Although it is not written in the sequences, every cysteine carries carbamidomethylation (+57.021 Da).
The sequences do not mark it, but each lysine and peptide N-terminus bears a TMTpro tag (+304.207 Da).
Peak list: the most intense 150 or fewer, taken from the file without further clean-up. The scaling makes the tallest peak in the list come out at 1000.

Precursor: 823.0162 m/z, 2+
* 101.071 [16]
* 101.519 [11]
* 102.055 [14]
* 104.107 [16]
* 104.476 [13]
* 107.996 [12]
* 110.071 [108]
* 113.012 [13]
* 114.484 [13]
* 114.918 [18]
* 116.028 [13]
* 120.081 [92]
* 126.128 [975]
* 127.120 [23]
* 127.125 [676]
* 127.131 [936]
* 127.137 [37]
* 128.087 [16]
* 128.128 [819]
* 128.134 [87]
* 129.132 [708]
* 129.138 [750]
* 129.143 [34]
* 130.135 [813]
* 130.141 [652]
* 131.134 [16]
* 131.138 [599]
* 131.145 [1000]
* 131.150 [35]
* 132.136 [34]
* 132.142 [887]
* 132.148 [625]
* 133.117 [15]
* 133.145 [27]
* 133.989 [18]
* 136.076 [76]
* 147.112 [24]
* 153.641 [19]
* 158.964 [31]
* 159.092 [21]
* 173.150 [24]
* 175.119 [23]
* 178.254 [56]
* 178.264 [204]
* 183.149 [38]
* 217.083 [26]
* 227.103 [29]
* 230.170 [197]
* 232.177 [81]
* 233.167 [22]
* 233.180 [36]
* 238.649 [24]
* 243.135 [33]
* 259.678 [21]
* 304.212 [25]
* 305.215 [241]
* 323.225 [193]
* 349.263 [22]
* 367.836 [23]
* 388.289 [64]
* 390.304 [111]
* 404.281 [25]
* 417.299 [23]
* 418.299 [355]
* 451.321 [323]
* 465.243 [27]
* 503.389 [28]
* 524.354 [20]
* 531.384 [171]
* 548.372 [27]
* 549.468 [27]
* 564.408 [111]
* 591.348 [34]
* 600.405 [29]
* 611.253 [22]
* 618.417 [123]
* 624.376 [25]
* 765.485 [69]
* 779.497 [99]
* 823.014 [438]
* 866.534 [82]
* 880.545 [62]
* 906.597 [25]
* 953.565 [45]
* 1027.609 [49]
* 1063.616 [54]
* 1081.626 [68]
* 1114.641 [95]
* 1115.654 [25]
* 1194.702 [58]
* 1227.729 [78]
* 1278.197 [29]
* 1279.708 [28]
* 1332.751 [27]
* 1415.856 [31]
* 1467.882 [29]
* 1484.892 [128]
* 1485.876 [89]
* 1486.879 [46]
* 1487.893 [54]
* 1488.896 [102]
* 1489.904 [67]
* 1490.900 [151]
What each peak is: immonium Q 101.071, immonium F 120.081, reporter 126.128, reporter 127.120, reporter 127.125, reporter 127.131, reporter 127.137, reporter 128.128, reporter 128.134, reporter 129.132, reporter 129.138, reporter 129.143, reporter 130.135, reporter 130.141, reporter 131.134, reporter 131.138, reporter 131.145, reporter 131.150, reporter 132.136, reporter 132.142, reporter 132.148, reporter 133.145, whole tag 305.215, a1 390.304, b1 418.299, y1 451.321, a2 503.389, b2 531.384, y2 564.408, b3-H2O 600.405, b3 618.417, b4 765.485, y4 779.497, prec(2+) 823.014, b5 866.534, y5 880.545, b6 953.565, y6 1027.609, b7-H2O 1063.616, b7 1081.626, y7 1114.641, b8 1194.702, y8 1227.729
Interpretation: LLSFTSQLK (99%)
Monoisotopic mass: 1644.0107 Da; Error: +4.3 ppm; Source protein: Solute carrier family 12 member 7 (Slc12a7, Q9WVL3); Species: Mus musculus; Stretches of unproven order: none

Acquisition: The sample analysed here came from Mus musculus. The sample: material: heart. Cleaved with trypsin. Fragmentation: HCD; instrument: Orbitrap Fusion Lumos.